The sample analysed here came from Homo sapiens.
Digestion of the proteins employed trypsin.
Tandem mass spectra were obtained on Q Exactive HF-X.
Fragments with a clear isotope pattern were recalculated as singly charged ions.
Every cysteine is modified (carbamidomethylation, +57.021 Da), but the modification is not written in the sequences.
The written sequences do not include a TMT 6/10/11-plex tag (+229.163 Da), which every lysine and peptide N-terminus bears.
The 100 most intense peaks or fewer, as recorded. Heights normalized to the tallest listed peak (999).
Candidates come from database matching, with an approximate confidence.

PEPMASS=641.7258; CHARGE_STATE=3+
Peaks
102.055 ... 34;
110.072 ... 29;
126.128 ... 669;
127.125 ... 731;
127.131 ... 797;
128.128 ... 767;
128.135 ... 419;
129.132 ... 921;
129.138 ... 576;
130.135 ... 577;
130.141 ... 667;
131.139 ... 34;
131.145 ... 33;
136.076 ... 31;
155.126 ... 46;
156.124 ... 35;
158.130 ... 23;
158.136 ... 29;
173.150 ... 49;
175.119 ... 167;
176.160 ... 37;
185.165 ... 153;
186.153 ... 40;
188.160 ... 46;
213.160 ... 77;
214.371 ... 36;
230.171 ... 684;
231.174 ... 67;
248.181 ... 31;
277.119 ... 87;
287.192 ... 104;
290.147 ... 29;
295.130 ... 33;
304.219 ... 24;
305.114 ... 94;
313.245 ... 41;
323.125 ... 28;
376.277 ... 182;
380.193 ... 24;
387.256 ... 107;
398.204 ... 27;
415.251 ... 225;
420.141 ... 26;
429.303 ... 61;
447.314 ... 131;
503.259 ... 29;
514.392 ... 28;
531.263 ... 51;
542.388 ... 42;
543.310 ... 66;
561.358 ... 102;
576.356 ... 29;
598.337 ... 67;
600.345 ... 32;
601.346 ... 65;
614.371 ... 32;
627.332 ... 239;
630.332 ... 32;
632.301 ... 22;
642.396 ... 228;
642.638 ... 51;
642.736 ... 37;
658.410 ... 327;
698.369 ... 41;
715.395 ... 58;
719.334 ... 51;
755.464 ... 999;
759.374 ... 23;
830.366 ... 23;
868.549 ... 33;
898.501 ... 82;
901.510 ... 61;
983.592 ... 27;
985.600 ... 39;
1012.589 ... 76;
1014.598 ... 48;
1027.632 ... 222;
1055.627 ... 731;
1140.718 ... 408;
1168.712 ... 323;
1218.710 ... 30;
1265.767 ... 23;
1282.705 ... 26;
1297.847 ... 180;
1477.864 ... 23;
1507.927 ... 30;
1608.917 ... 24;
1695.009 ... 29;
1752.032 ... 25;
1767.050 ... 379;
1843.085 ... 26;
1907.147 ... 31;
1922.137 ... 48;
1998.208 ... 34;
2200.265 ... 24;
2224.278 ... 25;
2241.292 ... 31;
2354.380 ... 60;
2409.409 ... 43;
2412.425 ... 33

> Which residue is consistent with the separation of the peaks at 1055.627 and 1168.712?
Peak-to-peak difference 113.085; matches leucine or isoleucine (L/I), residue mass 113.084.

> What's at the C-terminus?
It is lysine (K).

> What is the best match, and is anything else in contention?
GQPDAKIPPNAK, probability 0.99

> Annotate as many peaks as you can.
| m/z | ion |
|---|---|
| 376.277 | y1+ +K |
| 447.314 | y2+ +A |
| 561.358 | y3+ +N |
| 658.410 | y4+ +P |
| 755.464 | y5+ +P |
| 868.549 | y6+ +I |
| 287.192 | b1+ +G |
| 415.251 | b2+ +Q |
| 627.332 | b4+ +PD |
| 698.369 | b5+ +A |
| 1055.627 | b6+ +K |
| 1168.712 | b7+ +I |
| 1265.767 | b8+ +P |
| 429.303 | y2-H2O+ |
| 387.256 | a2+ |
| 1027.632 | a6+ |
| 1140.718 | a7+ |
| 380.193 | int. PPNA |
| 542.388 | int. AKI |
| 230.171 | intact tag |
| 126.128 | reporter ion |
| 127.125 | reporter ion |
| 127.131 | reporter ion |
| 128.128 | reporter ion |
| 128.135 | reporter ion |
| 129.132 | reporter ion |
| 129.138 | reporter ion |
| 130.135 | reporter ion |
| 130.141 | reporter ion |
| 131.139 | reporter ion |
| 131.145 | reporter ion |
| 231.174 | intact tag iso1 |

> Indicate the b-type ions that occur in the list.
b1, b2, b4, b5, b6, b7 and b8.